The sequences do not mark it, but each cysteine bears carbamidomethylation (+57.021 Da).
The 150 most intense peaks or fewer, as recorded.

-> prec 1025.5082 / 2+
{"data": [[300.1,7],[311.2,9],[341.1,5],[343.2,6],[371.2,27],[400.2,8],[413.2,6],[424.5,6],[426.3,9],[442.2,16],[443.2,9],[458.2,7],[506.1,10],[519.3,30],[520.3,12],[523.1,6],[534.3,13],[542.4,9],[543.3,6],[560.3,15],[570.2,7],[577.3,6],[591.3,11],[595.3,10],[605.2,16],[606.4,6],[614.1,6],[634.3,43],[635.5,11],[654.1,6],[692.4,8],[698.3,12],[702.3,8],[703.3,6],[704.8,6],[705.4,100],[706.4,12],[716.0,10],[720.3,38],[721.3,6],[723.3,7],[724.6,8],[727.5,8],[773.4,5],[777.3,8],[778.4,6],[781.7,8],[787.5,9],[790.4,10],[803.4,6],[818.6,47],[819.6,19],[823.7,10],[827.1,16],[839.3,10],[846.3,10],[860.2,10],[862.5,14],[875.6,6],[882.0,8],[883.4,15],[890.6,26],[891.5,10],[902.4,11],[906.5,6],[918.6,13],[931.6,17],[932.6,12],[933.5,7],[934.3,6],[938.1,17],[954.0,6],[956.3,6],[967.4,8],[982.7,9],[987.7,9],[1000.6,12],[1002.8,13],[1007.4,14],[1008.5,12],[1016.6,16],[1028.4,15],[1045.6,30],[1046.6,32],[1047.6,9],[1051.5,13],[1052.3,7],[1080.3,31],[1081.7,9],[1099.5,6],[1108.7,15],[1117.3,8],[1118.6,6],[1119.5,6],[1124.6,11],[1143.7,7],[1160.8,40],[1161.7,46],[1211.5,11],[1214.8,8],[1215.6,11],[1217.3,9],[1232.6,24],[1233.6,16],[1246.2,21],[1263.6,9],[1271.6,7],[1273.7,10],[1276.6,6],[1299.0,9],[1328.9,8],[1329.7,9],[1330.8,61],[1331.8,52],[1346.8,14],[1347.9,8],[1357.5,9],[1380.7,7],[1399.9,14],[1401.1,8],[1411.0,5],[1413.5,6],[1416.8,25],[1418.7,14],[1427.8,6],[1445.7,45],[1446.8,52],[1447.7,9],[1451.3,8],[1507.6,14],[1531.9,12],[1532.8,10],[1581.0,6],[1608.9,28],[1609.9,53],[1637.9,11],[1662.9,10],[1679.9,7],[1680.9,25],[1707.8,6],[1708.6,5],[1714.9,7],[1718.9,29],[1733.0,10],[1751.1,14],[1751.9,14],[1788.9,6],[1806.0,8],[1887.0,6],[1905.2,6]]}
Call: WLAAYDGLDNLLADADSVK
Conf.: 99%
Modified residues: none | Elemental formula: C92H140N22O31 | Precursor mass error: -1.8 ppm | Share of listed intensity explained: 45% | Cleavages seen: 13 of 18 | Protein: DNA polymerase I (polA, U1FAR7) | Residues: 208-226 | Precursor neutral mass: 2049.002 Da | Stretches of unproven order: W1-L2, A15-K19
What each peak is: 300.1 [b2] | 343.2 [a3] | 371.2 [b3] | 442.2 [b4] | 519.3 [y5] | 520.3 [y5 13C] | 577.3 [a5] | 605.2 [b5] | 606.4 [b5 13C] | 634.3 [y6] | 635.5 [y6 13C] | 692.4 [a6] | 705.4 [y7] | 706.4 [y7 13C] | 720.3 [b6] | 721.3 [b6 13C] | 777.3 [b7] | 818.6 [y8] | 819.6 [y8 13C] | 862.5 [a8] | 890.6 [b8] | 891.5 [b8 13C] | 931.6 [y9] | 932.6 [y9 13C] | 1016.6 [precursor-H2O^2] | 1045.6 [y10] | 1119.5 [b10] | 1143.7 [y11-NH3] | 1160.8 [y11] | 1214.8 [b11-H2O] | 1215.6 [b11-NH3] | 1232.6 [b11] | 1233.6 [b11 13C] | 1273.7 [y12] | 1328.9 [b12-NH3] | 1330.8 [y13] | 1331.8 [y13 13C] | 1416.8 [b13] | 1427.8 [y14-H2O] | 1445.7 [y14] | 1531.9 [b14] | 1532.8 [b14 13C] | 1608.9 [y15] | 1662.9 [y16-NH3] | 1679.9 [y16] | 1887.0 [b18-NH3]

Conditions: The sample was sourced from Cutibacterium granulosum DSM 20700. Proteolytic enzyme: trypsin. Peptides were fragmented with CID and the spectra were recorded on Orbitrap Fusion Lumos. Expect fragment mass errors of up to 0.5 m/z.